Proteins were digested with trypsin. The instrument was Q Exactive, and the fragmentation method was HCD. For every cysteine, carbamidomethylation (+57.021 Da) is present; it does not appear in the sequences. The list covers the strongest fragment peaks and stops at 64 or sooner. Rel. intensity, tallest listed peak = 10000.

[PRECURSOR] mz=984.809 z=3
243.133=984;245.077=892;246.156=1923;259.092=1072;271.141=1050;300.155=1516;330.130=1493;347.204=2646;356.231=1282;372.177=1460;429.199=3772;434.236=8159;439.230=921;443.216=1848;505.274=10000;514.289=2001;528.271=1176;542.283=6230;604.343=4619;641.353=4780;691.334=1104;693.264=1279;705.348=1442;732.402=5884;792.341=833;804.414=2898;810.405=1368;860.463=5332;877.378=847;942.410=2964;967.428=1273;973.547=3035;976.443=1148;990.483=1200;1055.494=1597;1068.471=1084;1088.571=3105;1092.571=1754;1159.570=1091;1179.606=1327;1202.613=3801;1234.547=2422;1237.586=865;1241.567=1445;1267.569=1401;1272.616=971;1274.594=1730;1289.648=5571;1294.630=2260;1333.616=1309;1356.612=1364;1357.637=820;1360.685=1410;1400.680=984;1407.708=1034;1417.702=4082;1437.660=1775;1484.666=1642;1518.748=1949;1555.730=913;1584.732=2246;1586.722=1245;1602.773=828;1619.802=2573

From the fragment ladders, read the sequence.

Neutral precursor mass: 2951.405 Da, from m/z 984.809 at charge 3+.

From the C-terminus, the y series, with water plus one proton (19.018) as its origin:
y2 246.156: +227.138 = a gap, perhaps A + R, or L/I + N, or Q + V
y3 347.204: +101.048 = T
y4 434.236: +87.032 = S
y5 505.274: +71.038 = A
y6 604.343: +99.069 = V
y7 732.402: +128.059 = Q
y8 860.463: +128.061 = Q
y9 973.547: +113.084 = L/I
y10 1088.571: +115.024 = D
y11 1202.613: +114.042 = N
y12 1289.648: +87.035 = S
y13 1360.685: +71.037 = A
y14 1417.702: +57.017 = G
y15 1518.748: +101.046 = T
y16 1619.802: +101.054 = T
What is left from the last y ion to MH+: 1332.61 = an unresolved gap

b ions, from the N-terminus, starting at a proton (1.007):
b(n) 300.155: +299.148 = a gap, perhaps L/I + W
b(n) 429.199: +129.044 = E
b(n) 542.283: +113.084 = L/I
b(n) 641.353: +99.070 = V
b(n) 804.414: +163.061 = Y
b(n) 990.483: +186.069 = a gap, perhaps W, or A + D, or E + G
b(n) 1234.547: +244.064 = a gap, perhaps D + E
b(n) 1333.616: +99.069 = V

So far the sequence reads <gap 299.148>ELVY<gap 186.069><gap 244.064>VTTGASNDLQQVAST<gap 227.138>, with masses in place of the unread parts. L = Leu or Ile.

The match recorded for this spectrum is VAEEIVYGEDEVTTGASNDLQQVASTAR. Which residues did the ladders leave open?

VAE accounts for the 299.148 gap (calc. 299.148).
GE accounts for the 186.069 gap (calc. 186.064).
DE accounts for the 244.064 gap (calc. 244.070).
AR accounts for the 227.138 gap (calc. 227.138).
Whole peptide: calculated 2951.400 Da, measured 2951.405.

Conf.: 99%
Labelled peaks: 243.13 is internal-EI, 245.08 is internal-ED, 246.16 is y2, 259.09 is internal-EE, 300.16 is b3, 330.13 is internal-AEE, 347.20 is y3, 372.18 is internal-EEI, 429.20 is b4, 434.24 is y4, 443.22 is internal-AEEI, 505.27 is y5, 514.29 is a5, 542.28 is b5, 604.34 is y6, 641.35 is b6, 732.40 is y7, 804.41 is b7, 810.41 is y16 2+, 860.46 is y8, 973.55 is y9, 990.48 is b9, 1088.57 is y10, 1202.61 is y11, 1234.55 is b11, 1272.62 is y12-NH3, 1289.65 is y12, 1333.62 is b12, 1360.69 is y13, 1400.68 is y14-NH3, 1417.70 is y14, 1518.75 is y15, 1602.77 is y16-NH3, 1619.80 is y16